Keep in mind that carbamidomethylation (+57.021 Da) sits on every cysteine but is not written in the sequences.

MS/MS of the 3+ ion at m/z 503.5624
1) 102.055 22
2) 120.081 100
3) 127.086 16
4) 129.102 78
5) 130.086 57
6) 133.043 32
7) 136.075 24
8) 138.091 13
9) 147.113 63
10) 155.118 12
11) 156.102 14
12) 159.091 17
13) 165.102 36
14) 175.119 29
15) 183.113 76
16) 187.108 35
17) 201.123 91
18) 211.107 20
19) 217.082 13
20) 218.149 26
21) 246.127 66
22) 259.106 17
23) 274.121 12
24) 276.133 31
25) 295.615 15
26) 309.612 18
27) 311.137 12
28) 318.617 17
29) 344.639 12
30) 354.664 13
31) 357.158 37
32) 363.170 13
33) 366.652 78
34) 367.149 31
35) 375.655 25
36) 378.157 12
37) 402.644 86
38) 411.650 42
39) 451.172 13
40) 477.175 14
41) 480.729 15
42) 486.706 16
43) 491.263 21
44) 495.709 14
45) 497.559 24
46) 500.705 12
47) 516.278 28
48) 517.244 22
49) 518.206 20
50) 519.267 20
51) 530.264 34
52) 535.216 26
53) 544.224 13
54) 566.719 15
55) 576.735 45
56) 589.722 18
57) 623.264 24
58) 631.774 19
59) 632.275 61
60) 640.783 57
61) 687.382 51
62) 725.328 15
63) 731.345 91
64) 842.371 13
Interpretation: EVGPTNADPVCLAK with a calcium ion in place of two protons (+37.947 Da) (unlocalised) (0.40)
Peak assignments:
ion	m/z
y1	147.113
y2	218.149
y4	491.263
y6	687.382
y12^2	640.783
y1-H2O	129.102
y1-NH3	130.086
y12-H2O^2	631.774
y12-NH3^2	632.275
b2-H2O	211.107
a1	102.055
a2	201.123
prec-H2O^3	497.559
int. PVC	357.158
immonium C(cam)	133.043

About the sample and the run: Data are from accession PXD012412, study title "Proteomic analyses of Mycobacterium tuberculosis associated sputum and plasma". Species in the dataset: Mycobacterium tuberculosis and Homo sapiens. Sample conditions: material: blood plasma; extract: FASP tryptic digest. Cleavage enzyme: trypsin. MS2 spectra: HCD, acquired on Q Exactive.